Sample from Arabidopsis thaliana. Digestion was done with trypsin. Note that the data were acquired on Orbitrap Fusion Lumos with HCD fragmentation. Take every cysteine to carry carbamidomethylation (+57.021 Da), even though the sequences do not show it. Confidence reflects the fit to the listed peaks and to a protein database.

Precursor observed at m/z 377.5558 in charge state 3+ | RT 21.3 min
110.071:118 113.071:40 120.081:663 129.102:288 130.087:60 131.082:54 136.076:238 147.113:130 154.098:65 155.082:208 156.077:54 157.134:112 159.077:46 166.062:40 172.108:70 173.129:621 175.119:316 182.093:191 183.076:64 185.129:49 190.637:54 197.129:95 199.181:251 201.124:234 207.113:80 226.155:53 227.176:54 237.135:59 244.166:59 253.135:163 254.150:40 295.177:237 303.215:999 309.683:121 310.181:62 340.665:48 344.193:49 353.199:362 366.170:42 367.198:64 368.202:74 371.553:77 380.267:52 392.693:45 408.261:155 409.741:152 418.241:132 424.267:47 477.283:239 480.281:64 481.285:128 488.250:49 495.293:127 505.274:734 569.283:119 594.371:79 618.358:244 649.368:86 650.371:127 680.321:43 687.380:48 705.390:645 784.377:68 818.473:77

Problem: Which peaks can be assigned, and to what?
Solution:
| m/z | ion |
|---|---|
| 175.119 | y1 +R |
| 303.215 | y2 +K |
| 418.241 | y3 +D |
| 505.274 | y4 +S |
| 618.358 | y5 +L |
| 309.683 | y5²⁺ |
| 705.390 | y6 +S |
| 353.199 | y6²⁺ |
| 818.473 | y7 +I |
| 409.741 | y7²⁺ |
| 488.250 | y4-NH3 |
| 687.380 | y6-H2O |
| 344.193 | y6-H2O²⁺ |
| 182.093 | b2-H2O |
| 183.076 | b2-NH3 |
| 295.177 | b3-H2O |
| 408.261 | b4-H2O |
| 495.293 | b5-H2O |
| 172.108 | a2 |
| 371.553 | p-H2O³⁺ |
| 157.134 | int. AL-CO |
| 173.129 | int. IS-CO |
| 185.129 | int. AL |
| 199.181 | int. LI-CO |
| 201.124 | int. IS |
| 227.176 | int. LI |

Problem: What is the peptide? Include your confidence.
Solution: QALISLSDKR
P(correct): 0.99